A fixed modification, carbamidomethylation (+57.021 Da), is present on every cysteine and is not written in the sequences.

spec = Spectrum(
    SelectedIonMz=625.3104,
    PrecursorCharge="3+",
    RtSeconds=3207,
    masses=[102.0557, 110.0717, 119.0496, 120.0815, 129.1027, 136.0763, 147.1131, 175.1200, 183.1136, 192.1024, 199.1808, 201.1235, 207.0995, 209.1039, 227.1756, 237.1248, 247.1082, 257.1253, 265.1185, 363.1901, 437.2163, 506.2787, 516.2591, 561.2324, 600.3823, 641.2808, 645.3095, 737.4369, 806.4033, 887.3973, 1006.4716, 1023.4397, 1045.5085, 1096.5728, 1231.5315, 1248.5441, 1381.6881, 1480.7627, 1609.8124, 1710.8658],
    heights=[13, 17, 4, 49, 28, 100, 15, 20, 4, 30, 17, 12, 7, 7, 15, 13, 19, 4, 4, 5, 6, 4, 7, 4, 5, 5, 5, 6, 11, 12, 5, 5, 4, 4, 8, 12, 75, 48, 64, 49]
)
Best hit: YTEVGYVGRDVESMIR, 90%
Mods: none
Elemental formula: C81H128N22O27S
Theoretical neutral mass: 1872.9040 Da
Cleavages seen: 6 of 15
Assignments: y_1 = 175.1200; y_4 = 506.2787; y_12 = 1381.6881; y_13 = 1480.7627; y_14 = 1609.8124; y_15 = 1710.8658; b_2 = 265.1185; y_9-NH3 = 1045.5085; b_2-H2O = 247.1082; a_2 = 237.1248; imm(E) = 102.0557; imm(Y) = 136.0763

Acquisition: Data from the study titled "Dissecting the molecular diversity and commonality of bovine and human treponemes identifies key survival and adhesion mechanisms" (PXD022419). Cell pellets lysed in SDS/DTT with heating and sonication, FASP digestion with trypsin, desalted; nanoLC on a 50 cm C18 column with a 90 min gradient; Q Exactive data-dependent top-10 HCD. The sample: material: cell pellet. Digestion: trypsin. Instrument: Q Exactive.